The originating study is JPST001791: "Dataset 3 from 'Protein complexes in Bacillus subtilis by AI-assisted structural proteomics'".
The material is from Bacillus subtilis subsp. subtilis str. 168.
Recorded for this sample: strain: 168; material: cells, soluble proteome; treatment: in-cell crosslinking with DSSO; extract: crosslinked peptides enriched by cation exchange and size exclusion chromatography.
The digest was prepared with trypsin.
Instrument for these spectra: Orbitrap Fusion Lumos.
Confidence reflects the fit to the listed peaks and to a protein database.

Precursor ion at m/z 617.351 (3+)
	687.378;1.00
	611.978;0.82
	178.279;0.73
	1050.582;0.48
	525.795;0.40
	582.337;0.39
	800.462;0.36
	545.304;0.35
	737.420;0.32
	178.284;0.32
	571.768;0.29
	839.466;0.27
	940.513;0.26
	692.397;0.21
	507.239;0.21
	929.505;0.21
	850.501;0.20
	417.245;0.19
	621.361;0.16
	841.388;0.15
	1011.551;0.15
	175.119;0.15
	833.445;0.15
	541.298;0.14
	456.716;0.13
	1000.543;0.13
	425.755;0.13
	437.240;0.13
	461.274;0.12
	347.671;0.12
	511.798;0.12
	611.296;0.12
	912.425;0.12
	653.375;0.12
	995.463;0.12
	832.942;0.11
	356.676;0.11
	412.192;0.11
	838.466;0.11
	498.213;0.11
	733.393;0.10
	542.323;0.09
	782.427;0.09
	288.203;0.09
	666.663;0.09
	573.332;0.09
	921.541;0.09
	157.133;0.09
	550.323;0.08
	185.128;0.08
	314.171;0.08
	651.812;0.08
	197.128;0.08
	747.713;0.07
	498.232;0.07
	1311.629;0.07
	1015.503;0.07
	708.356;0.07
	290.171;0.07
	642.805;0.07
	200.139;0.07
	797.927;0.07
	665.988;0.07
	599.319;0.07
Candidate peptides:
- KPDSLPVLAELAAQEIR (confidence 0.99)
Calculated mass: 1849.0309 Da | Order not fixed by the main ion series: K1-L5, P6-V7
Labelled peaks: 157.133: internal-LA-CO, 175.119: y1+, 185.128: internal-LA, 197.128: internal-PV, 288.203: y2+, 314.171: internal-LAE, 417.245: y3+, 425.755: b8++, 461.274: b9++, 525.795: b10++, 541.298: b5+, 545.304: y4+, 573.332: b11-H2O++, 582.337: b11++, 599.319: y5-NH3+, 653.375: b13++, 687.378: y6+, 737.420: b7+, 800.462: y7+, 838.466: b16++, 850.501: b8+, 921.541: b9+, 929.505: y8+, 1000.543: y9+, 1050.582: b10+